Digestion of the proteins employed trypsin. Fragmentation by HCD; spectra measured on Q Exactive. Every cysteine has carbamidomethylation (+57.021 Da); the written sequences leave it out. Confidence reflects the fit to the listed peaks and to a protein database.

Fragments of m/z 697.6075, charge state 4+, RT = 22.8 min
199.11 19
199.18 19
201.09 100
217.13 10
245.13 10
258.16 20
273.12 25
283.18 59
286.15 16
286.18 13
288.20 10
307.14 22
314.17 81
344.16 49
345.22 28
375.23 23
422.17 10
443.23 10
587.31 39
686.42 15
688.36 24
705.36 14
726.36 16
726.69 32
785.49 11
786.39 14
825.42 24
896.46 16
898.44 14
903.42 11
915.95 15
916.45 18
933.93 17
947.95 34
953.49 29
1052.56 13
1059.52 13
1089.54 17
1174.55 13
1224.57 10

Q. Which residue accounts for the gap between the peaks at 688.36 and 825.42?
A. The spacing of 137.06 matches histidine (H), whose residue mass is 137.06.

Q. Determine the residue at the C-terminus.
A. That is arginine (R).

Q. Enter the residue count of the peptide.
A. 25 residues.

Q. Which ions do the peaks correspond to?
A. y2 at 288.20; y3 at 375.23; y5 at 587.31; y6 at 688.36; y7 at 825.42; y8 at 896.46; y9 at 1059.52; y10 at 1174.55; y16++ at 947.95; y19+++ at 726.36; b2 at 201.09; b3 at 314.17; y16-CH4SO++ at 915.95; a3 at 286.18; int PT at 199.11; int PGK at 283.18; y19+++ iso1 at 726.69; y16-CH4SO++ iso1 at 916.45

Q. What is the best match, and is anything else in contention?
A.
1. AEIVPTPGKPYTVM(+15.99)IDYAHTPDSLR, 99%

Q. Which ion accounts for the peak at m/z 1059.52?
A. Peak m/z 1059.52 -> y9: the last 9 residues (YAHTPDSLR), charge 1+.

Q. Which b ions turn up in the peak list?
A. b2 and b3.

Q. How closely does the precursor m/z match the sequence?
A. Since the calculated m/z is 697.6060, the error works out to +2.1 ppm.

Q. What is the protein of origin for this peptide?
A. UDP-N-acetylmuramoyl-L-alanyl-D-glutamate--2,6-diaminopimelate ligase (murE, L7VS35, Thermoclostridium stercorarium), residues 330 to 354.